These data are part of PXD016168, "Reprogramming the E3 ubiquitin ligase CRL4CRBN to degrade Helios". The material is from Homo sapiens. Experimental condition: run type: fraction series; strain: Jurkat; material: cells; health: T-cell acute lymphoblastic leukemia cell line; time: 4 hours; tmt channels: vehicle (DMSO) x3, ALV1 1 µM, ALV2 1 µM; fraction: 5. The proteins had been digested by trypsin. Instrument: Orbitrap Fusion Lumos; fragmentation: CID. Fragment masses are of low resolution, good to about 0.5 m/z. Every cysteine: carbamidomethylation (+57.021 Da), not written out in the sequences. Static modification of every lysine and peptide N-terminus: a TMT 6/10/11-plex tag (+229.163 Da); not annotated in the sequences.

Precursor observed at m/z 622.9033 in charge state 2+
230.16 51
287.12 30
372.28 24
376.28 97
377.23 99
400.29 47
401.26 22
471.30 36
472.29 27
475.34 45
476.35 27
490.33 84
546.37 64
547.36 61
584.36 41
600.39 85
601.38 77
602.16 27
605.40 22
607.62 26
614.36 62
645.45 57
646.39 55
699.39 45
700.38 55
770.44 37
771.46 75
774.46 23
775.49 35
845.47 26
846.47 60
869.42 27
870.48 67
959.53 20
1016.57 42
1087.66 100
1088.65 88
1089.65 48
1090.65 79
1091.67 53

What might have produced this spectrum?
GLAEVAVK, 99%

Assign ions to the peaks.
376.28  y1
475.34  y2
546.37  y3
645.45  y4
774.46  y5
845.47  y6
287.12  b1
400.29  b2
471.30  b3
600.39  b4
699.39  b5
770.44  b6
869.42  b7
372.28  a2

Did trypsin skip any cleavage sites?
Zero missed sites.

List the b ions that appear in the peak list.
b1, b2, b3, b4, b5, b6 and b7.